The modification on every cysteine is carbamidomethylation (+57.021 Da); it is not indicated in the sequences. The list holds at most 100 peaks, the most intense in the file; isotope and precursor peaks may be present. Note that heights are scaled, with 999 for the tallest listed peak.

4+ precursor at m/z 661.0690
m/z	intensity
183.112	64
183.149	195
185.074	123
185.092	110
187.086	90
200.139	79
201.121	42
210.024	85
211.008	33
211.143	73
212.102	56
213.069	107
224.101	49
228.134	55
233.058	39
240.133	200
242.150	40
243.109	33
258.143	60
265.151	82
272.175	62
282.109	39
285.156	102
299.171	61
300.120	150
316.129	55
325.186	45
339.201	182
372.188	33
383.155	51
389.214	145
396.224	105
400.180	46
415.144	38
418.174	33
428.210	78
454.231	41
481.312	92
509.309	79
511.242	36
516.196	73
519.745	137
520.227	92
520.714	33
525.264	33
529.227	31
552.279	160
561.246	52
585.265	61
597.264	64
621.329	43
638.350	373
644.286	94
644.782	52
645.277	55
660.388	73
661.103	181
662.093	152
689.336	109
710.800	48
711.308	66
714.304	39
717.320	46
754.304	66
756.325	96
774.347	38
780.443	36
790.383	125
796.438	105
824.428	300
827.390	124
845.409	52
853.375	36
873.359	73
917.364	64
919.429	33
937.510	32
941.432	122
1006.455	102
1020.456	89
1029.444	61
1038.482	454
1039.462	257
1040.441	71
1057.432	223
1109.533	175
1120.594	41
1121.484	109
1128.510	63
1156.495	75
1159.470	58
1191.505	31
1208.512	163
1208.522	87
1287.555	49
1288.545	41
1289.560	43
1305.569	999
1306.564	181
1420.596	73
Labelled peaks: {"389.214": "y3 +NQK", "552.279": "y4 +Y", "689.336": "y5 +H", "790.383": "y6 +T", "919.429": "y7 +E", "1006.455": "y8 +S", "1121.484": "y9 +D", "561.246": "y9++", "1208.522": "y10 +S", "1305.569": "y11 +P", "1420.596": "y12 +D", "710.800": "y12++", "211.143": "b2 +PI", "339.201": "b3 +Q", "396.224": "b4 +G", "509.309": "b5 +L", "638.350": "b6 +E", "824.428": "b7 +W", "937.510": "b8 +I", "258.143": "y2-NH3", "372.188": "y3-NH3", "1287.555": "y11-H2O", "644.286": "y11-H2O++", "621.329": "b6-NH3", "183.149": "a2", "481.312": "a5", "796.438": "a7", "282.109": "DPS-H2O internal", "285.156": "IGN internal", "299.171": "IQG internal", "300.120": "DPS internal", "400.180": "GNID internal", "415.144": "DPSD internal", "428.210": "QGLE internal", "516.196": "PSDSE internal", "711.308": "y12++ isotope", "1306.564": "y11 isotope"}
Candidates:
* PIQGLEWIGNIDPSDSETHYNQK - 0.99
Elemental formula: C116H173N31O40
Calculated monoisotopic mass: 2640.2456 Da
Mass error: +0.5 ppm
Explained intensity: 47%
Backbone bonds with an ion: 17 of 22
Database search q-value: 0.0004
Order not fixed by the main ion series: P1-I2, G9-I11, N21-K23

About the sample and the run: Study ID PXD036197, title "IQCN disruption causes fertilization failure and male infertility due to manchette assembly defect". The sample is from Mus musculus. Sample details: strain: C57BL/6J; material: testis; time: 8 weeks of age; extract: calmodulin immunoprecipitation eluate. Digested with trypsin. The peptides were measured on Q Exactive HF. Multiply charged fragments may be listed at their singly charged m/z, since the data were charge-deconvoluted.